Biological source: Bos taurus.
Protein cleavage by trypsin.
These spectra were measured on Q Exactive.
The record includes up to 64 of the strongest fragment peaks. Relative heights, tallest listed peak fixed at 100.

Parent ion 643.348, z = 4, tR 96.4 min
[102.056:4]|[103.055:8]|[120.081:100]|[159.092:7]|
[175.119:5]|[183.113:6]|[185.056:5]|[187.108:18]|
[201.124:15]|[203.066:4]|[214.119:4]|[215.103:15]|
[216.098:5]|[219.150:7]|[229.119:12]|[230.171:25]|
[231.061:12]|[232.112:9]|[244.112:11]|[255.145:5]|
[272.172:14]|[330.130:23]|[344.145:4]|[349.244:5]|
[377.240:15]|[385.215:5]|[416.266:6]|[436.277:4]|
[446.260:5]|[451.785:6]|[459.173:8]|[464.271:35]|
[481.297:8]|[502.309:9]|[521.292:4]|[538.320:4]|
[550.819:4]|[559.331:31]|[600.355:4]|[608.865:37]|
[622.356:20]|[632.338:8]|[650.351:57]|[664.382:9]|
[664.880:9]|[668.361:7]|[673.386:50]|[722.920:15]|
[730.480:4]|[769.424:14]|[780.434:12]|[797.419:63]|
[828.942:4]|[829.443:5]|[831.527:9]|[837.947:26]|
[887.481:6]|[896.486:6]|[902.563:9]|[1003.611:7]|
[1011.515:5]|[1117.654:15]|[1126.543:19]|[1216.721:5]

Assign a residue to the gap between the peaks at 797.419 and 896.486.
A residue mass of 99.068, that of valine (V), matches the observed gap of 99.067.

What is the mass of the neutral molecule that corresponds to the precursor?
The calculation (m/z − 1.00728) × 4 returns 2569.363 Da.

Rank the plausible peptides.
* [+229.1629]-FSWFVDDVEVNTATTK[+229.1629]PR | 99%

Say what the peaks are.
ion	m/z
y1	175.119
y2	272.172
y4	730.480
y5	831.527
y5^2	416.266
y6	902.563
y6^2	451.785
y7	1003.611
y7^2	502.309
y8	1117.654
y8^2	559.331
y9	1216.721
y9^2	608.865
y10^2	673.386
y11^2	722.920
y12^2	780.434
y13^2	837.947
y14^2	887.481
b1	377.240
b2	464.271
b3	650.351
b4	797.419
b5	896.486
b6	1011.515
b7	1126.543
y2-17	255.145
y8-17^2	550.819
y9-17^2	600.355
y10-18^2	664.382
y10-17^2	664.880
y13-18^2	828.942
b2-18	446.260
b3-18	632.338
a1	349.244
a2	436.277
a3	622.356
a4	769.424
internal-VD-28	187.108
internal-VE-28	201.124
internal-DD-28	203.066
internal-VN	214.119
internal-VD	215.103
internal-NT	216.098
internal-VE	229.119
internal-DD	231.061
internal-VDD	330.130
internal-DVE	344.145
internal-DDVE	459.173
imm E	102.056
imm F	120.081
imm W	159.092
tag ion	230.171
y13-18^2 13C	829.443

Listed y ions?
y1, y2, y4, y5, y6, y7, y8, y9, y10, y11, y12, y13 and y14.

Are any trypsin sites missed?
Count: 0.

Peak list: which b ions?
b1, b2, b3, b4, b5, b6 and b7.

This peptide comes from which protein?
Ig-like domain-containing protein (A0A3Q1M3L6), residues 181 to 198.